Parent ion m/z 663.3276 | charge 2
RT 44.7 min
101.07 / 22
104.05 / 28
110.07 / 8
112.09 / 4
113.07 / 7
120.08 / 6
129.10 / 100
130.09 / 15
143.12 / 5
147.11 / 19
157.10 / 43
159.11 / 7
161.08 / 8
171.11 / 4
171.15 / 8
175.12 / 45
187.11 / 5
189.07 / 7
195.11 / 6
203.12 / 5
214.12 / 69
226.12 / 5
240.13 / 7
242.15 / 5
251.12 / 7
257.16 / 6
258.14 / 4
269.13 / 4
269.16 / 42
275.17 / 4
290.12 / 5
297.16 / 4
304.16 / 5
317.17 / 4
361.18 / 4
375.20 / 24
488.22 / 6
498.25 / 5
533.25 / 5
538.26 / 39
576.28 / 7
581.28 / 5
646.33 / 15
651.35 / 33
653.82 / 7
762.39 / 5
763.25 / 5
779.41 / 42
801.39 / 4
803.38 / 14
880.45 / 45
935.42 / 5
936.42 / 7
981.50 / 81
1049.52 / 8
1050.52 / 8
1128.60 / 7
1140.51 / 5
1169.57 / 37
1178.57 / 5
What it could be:
1) GVGMTTQIYAER: confident
Modified residues: none | Monoisotopic mass: 1324.6445 Da | Mass error: -2.9 ppm | Matched intensity: 69% | From protein: 4-aminobutyrate aminotransferase apoenzyme (Pden_2338, A1B4I5) | Residues: 15-26 | Species: Paracoccus denitrificans | Measured neutral mass: 1324.641 Da
Annotated peaks:
* 175.12 = y_1
* 304.16 = y_2
* 375.20 = y_3
* 538.26 = y_4
* 651.35 = y_5
* 779.41 = y_6
* 880.45 = y_7
* 981.50 = y_8
* 1169.57 = y_10
* 157.10 = b_2
* 214.12 = b_3
* 762.39 = y_6-NH3
* 576.28 = y_10-H2O^2
* 129.10 = a_2
* 161.08 = int GM-CO
* 189.07 = int GM
* 242.15 = int QI
* 290.12 = int GMT
* 101.07 = immonium Q
* 104.05 = immonium M
* 112.09 = immonium R-NH3

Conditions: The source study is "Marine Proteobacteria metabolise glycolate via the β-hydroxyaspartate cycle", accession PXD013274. Species of origin: Paracoccus denitrificans PD1222. Protein digestion was performed with trypsin. Tandem mass spectra were obtained on Q Exactive.